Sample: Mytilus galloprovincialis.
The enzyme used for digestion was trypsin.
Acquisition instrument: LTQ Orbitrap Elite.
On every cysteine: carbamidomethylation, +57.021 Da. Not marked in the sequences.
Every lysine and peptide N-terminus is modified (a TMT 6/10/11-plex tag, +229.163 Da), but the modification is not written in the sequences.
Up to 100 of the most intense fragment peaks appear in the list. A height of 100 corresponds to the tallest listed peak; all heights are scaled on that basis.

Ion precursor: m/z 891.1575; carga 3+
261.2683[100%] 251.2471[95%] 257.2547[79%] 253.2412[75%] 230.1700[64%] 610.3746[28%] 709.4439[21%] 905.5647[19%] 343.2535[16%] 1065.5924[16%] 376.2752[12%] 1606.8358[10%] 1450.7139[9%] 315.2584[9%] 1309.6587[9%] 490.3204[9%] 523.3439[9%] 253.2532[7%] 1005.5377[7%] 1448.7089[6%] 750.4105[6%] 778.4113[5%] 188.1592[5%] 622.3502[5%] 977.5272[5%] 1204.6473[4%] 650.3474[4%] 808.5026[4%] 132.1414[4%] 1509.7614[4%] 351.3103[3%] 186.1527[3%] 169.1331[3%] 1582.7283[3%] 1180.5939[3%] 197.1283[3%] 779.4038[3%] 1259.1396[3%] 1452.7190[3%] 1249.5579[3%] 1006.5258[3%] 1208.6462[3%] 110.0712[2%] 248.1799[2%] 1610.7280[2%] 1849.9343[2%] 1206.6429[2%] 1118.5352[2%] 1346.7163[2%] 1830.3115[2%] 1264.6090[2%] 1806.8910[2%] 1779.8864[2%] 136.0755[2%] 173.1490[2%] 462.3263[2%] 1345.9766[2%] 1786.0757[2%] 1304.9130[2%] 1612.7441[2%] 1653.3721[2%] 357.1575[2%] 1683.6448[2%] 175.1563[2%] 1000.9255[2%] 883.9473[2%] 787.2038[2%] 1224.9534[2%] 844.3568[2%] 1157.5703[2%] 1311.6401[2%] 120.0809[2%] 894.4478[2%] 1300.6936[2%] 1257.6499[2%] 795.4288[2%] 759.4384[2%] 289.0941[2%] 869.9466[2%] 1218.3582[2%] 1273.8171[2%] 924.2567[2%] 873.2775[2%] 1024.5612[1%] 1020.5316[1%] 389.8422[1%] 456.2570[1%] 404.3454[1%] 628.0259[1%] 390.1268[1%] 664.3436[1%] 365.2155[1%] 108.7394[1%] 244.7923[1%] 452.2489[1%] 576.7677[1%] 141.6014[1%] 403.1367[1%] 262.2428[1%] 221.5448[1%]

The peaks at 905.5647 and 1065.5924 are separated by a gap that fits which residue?
The residue matching the gap of 160.0277 is cysteine (C) with carbamidomethylation, residue mass 160.0306.

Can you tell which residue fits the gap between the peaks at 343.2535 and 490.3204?
The interval measures 147.0669 and matches phenylalanine (F), residue mass 147.0684.

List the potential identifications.
1. LFCQNIKEDCPVVSFK | 99%

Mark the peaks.
| m/z | ion |
|---|---|
| 120.0809 | immonium F |
| 230.1700 | cleaved tag |
| 315.2584 | a1 |
| 343.2535 | b1 |
| 357.1575 | internal CPV |
| 376.2752 | y1 |
| 403.1367 | internal CQN |
| 462.3263 | a2 |
| 490.3204 | b2 |
| 523.3439 | y2 |
| 610.3746 | y3 |
| 622.3502 | a3 |
| 650.3474 | b3 |
| 709.4439 | y4 |
| 750.4105 | a4 |
| 778.4113 | b4 |
| 795.4288 | b9-NH3(2+) |
| 808.5026 | y5 |
| 883.9473 | b10(2+) |
| 905.5647 | y6 |
| 1005.5377 | b6 |
| 1065.5924 | y7 |
| 1309.6587 | y9 |

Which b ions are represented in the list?
b1, b2, b3, b4, b6 and b10.

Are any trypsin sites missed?
1: after K7.

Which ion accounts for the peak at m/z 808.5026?
m/z 808.5026 represents y5, namely the last 5 residues (VVSFK), charge 1+.

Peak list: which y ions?
y1, y2, y3, y4, y5, y6, y7 and y9.